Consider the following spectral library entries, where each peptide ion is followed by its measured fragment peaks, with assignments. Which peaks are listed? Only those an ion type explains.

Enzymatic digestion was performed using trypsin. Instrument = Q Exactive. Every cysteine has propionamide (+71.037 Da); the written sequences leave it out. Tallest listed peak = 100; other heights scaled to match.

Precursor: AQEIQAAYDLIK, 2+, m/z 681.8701
<pre>
101.072 (45) [imm. Q]
102.055 (13) [imm. E]
129.103 (37) [y1-H2O]
130.087 (39) [y1-NH3]
136.076 (35) [imm. Y]
147.113 (42) [y1]
183.077 (45) [b2-NH3]
200.103 (100) [b2]
260.197 (13) [y2]
312.119 (16) [b3-NH3]
329.146 (64) [b3]
350.136 (11) [int(AYD)]
353.182 (10) [int(QEI-H2O)]
371.193 (13) [int(QEI)]
373.281 (13) [y3]
488.312 (14) [y4]
651.375 (16) [y5]
722.408 (18) [y6]
793.448 (30) [y7]
904.478 (22) [y8-NH3]
921.506 (24) [y8]
1034.582 (23) [y9]
1163.634 (21) [y10]
</pre>
Est. probability: 99%